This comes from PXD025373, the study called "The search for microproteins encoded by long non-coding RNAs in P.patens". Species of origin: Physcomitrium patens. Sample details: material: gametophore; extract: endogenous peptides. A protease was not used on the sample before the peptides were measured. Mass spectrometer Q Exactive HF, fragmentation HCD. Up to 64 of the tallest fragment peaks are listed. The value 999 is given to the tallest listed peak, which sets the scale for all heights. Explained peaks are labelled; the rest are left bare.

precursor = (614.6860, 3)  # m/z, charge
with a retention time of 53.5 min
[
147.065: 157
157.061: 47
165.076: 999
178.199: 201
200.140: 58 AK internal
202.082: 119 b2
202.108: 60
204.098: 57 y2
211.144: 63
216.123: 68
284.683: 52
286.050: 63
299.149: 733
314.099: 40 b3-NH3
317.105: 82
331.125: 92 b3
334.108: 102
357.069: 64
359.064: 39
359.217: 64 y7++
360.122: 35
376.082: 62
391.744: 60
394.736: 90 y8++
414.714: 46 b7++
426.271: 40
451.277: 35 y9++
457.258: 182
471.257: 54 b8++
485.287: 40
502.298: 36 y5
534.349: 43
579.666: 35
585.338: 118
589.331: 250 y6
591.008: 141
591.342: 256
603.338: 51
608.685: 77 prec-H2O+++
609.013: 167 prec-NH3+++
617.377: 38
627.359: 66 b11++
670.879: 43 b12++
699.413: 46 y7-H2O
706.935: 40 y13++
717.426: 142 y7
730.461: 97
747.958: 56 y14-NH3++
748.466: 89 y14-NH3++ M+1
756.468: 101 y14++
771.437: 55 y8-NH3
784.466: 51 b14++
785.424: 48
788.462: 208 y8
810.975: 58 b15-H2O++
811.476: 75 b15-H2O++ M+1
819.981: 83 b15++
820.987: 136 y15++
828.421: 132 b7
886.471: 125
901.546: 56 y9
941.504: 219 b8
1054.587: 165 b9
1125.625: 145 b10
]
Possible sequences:
1. SNEVIRELIAKSVKANA: near certain
Formula: C79H140N24O26
Organism: Physcomitrium patens
Order not fixed by the main ion series: S1-N2, I5-E7, V13-K14, N16-A17